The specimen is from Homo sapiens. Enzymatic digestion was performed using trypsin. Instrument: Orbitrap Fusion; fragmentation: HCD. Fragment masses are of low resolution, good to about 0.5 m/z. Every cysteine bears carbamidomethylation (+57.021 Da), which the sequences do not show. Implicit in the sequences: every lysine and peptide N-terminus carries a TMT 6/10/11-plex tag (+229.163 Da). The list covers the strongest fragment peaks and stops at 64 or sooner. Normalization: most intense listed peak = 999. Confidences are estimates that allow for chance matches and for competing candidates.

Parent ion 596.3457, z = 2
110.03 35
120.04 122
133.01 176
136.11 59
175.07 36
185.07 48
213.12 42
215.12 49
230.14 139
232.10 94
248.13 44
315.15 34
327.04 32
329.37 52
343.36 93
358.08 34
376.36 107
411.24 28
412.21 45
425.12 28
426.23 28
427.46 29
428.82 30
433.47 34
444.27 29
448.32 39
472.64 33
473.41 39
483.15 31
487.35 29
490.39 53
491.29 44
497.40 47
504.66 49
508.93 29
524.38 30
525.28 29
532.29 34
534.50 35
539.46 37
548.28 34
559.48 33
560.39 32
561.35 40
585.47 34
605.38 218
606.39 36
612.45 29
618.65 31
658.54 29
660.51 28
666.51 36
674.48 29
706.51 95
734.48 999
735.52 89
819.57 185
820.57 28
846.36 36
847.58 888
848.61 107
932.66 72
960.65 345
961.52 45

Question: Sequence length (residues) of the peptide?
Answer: 8 amino acid residues.

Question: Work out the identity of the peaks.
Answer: 133.01 (y1) | 232.10 (y2) | 343.36 (b1) | 490.39 (b2) | 605.38 (b3) | 734.48 (b4) | 847.58 (b5) | 960.65 (b6) | 706.51 (a4) | 819.57 (a5) | 932.66 (a6) | 120.04 (immonium F) | 606.39 (b3 M+1) | 735.52 (b4 M+1) | 848.61 (b5 M+1) | 961.52 (b6 M+1)

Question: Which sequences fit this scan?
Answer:
- IFDEILVN: near certain

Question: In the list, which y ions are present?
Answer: y1 and y2.

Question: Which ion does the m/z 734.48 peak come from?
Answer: m/z 734.48: b4, the first 4 residues (IFDE), charge 1+.

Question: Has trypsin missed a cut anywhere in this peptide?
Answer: Zero missed sites.